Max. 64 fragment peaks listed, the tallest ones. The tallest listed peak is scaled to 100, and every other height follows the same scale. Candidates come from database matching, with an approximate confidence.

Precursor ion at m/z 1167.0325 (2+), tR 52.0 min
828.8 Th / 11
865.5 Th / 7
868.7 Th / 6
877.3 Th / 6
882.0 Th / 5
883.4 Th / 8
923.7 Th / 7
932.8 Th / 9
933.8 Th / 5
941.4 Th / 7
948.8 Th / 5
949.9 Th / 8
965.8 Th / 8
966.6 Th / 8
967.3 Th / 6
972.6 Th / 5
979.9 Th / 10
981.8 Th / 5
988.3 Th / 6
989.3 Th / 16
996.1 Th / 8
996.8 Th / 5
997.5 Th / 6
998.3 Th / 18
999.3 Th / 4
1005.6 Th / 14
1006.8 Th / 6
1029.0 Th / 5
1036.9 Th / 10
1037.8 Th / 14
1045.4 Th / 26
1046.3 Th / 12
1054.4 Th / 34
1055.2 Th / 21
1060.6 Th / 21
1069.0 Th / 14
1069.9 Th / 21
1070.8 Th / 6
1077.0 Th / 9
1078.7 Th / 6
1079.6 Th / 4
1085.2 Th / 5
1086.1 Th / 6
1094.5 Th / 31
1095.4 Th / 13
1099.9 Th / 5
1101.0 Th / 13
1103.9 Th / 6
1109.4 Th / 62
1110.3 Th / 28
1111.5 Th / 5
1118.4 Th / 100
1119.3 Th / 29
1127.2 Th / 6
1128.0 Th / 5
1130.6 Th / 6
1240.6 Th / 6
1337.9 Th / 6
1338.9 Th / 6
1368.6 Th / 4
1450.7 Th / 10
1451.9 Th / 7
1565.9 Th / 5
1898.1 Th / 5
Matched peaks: y7 828.8, y8 +H 965.8, y9 +E 1094.5, y10 +Y[Phospho] 1337.9, y11 +L 1450.7, y12 +D 1565.9, y14 2+ +Y[Phospho]W 998.3, y15 2+ +L 1054.4, b6 883.4, b9 +LY[Phospho]E 1368.6, b15 2+ 1037.8, y14-H2O 2+ 989.3, b6-H2O 865.5, y9 isotope 1095.4, y11 isotope 1451.9
Candidates, best first:
* KPLY[Phospho]WDLY[Phospho]EHAQQQLLK, 90%
Mods: phosphorylation on Y4 and phosphorylation on Y8 | Precursor mass error: -8.1 ppm | Explained intensity: 25% | Backbone bonds with an ion: 9 of 16 | Source protein: Docking protein 1 (DOK1, Q99704) | Species: Homo sapiens | Neutral mass: 2332.050 Da | Residues the ladder does not order: K1-P2, Y4-W5, A11-L15, L16-K17

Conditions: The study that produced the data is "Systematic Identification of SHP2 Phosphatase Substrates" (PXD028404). Species: Homo sapiens. Sample conditions: strain: HEK293 SHP2 knockout; material: cells; genotype: SHP2 C459S/D425A substrate-trapping mutant; treatment: EGF. Proteolysis was carried out with trypsin. Spectra from LTQ Orbitrap Velos, fragmentation method CID. Fragments were measured at unit resolution, so match them within 0.5 m/z.